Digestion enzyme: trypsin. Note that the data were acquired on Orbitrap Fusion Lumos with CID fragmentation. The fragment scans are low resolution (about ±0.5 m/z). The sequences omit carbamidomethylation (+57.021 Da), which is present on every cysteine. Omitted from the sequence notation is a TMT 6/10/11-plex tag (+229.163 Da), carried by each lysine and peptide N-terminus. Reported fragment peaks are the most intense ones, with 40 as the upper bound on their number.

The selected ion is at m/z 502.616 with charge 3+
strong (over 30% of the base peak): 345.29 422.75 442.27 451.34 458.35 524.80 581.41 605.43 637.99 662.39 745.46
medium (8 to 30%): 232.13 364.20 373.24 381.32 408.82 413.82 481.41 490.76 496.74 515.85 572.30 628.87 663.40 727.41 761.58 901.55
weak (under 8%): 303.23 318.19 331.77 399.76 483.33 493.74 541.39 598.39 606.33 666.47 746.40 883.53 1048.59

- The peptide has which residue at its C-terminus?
  Arginine, R.

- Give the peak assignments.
  y2: 232.13
y5 2+: 303.23
y6 2+: 331.77
y3: 345.29
y7 2+: 381.32
b6-H2O 2+: 413.82
b6 2+: 422.75
b7-H2O 2+: 442.27
b7 2+: 451.34
y4: 458.35
y9 2+: 483.33
p-H2O 3+: 496.74
b8-H2O 2+: 515.85
b8 2+: 524.80
b3: 541.39
b9-H2O 2+: 572.30
b9 2+: 581.41
b4: 598.39
y5: 605.43
y5 13C: 606.33
b10-H2O 2+: 628.87
b10 2+: 637.99
y6: 662.39
y6 13C: 663.40
b11 2+: 666.47
b5-H2O: 727.41
b5: 745.46
b5 13C: 746.40
y7: 761.58
b7-H2O: 883.53
b7: 901.55
b8: 1048.59

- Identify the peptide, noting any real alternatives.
  VPDGM(+15.99)VGFIIGR
Conf.: near certain

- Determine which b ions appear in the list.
  b3, b4, b5, b6, b7, b8, b9, b10 and b11.

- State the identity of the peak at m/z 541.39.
  The ion b3 gives the peak at m/z 541.39; it corresponds to the first 3 residues (VPD), charge 1+.

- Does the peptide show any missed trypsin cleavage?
  Zero missed sites.